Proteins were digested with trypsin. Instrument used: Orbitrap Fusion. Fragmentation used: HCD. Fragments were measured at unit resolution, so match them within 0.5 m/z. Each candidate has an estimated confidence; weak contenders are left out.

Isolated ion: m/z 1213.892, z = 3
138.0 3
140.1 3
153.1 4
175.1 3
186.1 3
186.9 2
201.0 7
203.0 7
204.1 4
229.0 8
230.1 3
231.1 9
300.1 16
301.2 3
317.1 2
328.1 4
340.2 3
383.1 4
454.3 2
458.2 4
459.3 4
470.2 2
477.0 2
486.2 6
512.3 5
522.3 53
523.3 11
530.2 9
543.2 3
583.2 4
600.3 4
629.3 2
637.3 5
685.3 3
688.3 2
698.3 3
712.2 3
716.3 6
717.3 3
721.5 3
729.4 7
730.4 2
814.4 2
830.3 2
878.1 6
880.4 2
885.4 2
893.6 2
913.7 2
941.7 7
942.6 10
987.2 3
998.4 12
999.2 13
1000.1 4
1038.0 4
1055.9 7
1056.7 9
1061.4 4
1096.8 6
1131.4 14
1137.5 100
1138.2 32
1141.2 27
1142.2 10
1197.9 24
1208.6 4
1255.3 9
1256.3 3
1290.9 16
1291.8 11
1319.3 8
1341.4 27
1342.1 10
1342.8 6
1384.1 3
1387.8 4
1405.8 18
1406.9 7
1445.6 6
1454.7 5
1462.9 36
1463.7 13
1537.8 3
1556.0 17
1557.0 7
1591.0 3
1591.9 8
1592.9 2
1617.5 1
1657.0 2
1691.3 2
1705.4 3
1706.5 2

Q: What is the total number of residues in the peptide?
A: Its length is 33 residues.

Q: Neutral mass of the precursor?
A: 3638.654 Da, i.e. (m/z − 1.00728) × 3.

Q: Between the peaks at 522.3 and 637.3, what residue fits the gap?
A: Delta = 115.0; match: aspartate (D) (residue mass 115.0).

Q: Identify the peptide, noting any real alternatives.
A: {"TEPMAWNETADLGLDIGAQGEALGYRQDDPSYR": "99%"}

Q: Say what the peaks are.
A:
y1 175.1
a2 203.0
b2 231.1
a3 300.1
b3 328.1
b4 459.3
b5-H2O 512.3
y4 522.3
y4 13C 523.3
b5 530.2
y9++ 600.3
y5 637.3
y11++ 685.3
b6 716.3
b6 13C 717.3
b7 830.3
y15++ 878.1
y7 880.4
y18++ or b19-H2O++ 998.4
b10 1131.4
y31+++ 1137.5
y21++ 1141.2
y22++ 1197.9
y23++ 1255.3
y24++ 1290.9
y25++ 1341.4
y26++ 1405.8
y27++ 1462.9
y28++ 1556.0
y31++ 1705.4

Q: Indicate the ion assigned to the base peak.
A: The ion at m/z 1137.5 is y31+++, corresponding to the last 31 residues (PMAWNETADLGLDIGAQGEALGYRQDDPSYR), charge 3+.

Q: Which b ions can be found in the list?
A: b2, b3, b4, b5, b6, b7 and b10.

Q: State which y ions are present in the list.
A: y1, y4, y5, y7, y9, y11, y15, y21, y22, y23, y24, y25, y26, y27, y28 and y31.